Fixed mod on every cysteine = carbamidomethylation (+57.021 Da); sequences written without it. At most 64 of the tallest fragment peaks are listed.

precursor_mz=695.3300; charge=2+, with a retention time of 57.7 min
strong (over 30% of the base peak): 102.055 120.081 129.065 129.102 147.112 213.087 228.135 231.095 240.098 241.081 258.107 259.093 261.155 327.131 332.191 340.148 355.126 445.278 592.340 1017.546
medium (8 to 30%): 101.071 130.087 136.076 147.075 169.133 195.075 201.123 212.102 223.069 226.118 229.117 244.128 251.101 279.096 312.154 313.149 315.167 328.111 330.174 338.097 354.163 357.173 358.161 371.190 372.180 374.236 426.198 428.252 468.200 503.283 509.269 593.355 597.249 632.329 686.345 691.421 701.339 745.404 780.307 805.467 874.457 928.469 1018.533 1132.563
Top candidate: EQDPDNVFLANK
Confidence: 90%
Lower-ranked matches: none in contention
Modified residues: none
Elemental formula: C60H92N16O22
Monoisotopic mass: 1388.6572 Da
Error: -8.5 ppm
Cleavages seen: 9 of 11
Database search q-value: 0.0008
From protein: D-arabinono-1,4-lactone oxidase (ALO1, P54783)
Location: 499-510
Residues the ladder does not order: E1-Q2, P4-D5
Peak identities: 101.07: Q immonium | 102.06: a1 | 120.08: F immonium | 129.10: y1-H2O | 130.09: y1-NH3 | 147.11: y1 | 213.09: int DP | 240.10: b2-H2O | 241.08: b2-NH3 | 244.13: y2-NH3 | 258.11: b2 | 261.16: y2 | 315.17: y3-NH3 | 327.13: int PDN | 328.11: int DPD | 332.19: y3 | 355.13: b3-H2O | 426.20: int PDNV | 428.25: y4-NH3 | 445.28: y4 | 509.27: y9^2 | 592.34: y5 | 686.35: int PDNVFL | 691.42: y6 | 780.31: b7-H2O | 805.47: y7 | 1017.55: y9 | 1132.56: y10

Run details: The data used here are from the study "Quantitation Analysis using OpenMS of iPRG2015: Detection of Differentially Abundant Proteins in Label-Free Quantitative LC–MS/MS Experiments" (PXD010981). Origin (species): Saccharomyces cerevisiae. Conditions of this sample: strain: S288c (ATCC 204508); material: tryptic digest of whole cells with spiked-in protein digests; spike-in mixture: sample 1. Proteolysis was carried out with trypsin. Peptides were fragmented with HCD and the spectra were recorded on Q Exactive.